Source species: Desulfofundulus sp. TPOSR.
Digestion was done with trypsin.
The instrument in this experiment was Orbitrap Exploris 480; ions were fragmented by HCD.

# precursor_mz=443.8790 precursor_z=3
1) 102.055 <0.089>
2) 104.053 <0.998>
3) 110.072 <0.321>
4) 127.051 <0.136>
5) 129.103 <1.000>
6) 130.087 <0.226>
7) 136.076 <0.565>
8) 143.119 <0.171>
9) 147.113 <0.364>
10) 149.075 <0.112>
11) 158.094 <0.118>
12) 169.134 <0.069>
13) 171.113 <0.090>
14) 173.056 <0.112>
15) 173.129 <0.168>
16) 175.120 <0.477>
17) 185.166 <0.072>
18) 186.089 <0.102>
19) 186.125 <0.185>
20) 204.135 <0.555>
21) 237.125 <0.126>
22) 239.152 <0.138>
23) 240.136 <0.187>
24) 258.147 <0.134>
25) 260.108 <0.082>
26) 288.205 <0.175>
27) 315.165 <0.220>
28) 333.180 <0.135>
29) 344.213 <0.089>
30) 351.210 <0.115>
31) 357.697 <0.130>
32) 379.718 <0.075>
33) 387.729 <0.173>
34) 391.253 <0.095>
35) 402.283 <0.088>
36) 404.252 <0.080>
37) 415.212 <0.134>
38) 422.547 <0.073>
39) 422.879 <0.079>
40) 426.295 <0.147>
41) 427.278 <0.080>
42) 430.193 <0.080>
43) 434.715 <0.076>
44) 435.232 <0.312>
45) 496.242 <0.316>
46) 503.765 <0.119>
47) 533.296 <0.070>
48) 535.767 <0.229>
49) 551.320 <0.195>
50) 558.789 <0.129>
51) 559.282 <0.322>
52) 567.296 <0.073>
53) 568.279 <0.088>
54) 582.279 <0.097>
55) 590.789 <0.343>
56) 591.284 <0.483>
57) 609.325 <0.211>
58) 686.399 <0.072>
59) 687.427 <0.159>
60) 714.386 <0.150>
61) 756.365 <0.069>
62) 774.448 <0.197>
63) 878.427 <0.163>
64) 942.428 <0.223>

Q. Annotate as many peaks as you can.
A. y1 (147.113), y2 (204.135), y3 (333.180), y4 (496.242), y5 (609.325), y6 (756.365), y8 (942.428), y9²⁺ (535.767), b2 (260.108), y1-H2O (129.103), y1-NH3 (130.087), y2-H2O (186.125), y3-H2O (315.165), y8-CH4SO (878.427), y9-CH4SO²⁺ (503.765), y10-H2O²⁺ (590.789), y10-NH3²⁺ (591.284), b3-NH3²⁺ (186.089), p-CH4SO³⁺ (422.547), imm E (102.055), imm M (104.053), imm Y (136.076), p-CH4SO³⁺ isotope (422.879)

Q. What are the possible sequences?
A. MQKGEM(ox)LYEGK, probability 0.99

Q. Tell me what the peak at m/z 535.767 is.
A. The ion y9²⁺ accounts for m/z 535.767: the last 9 residues (KGEMLYEGK), charge 2+.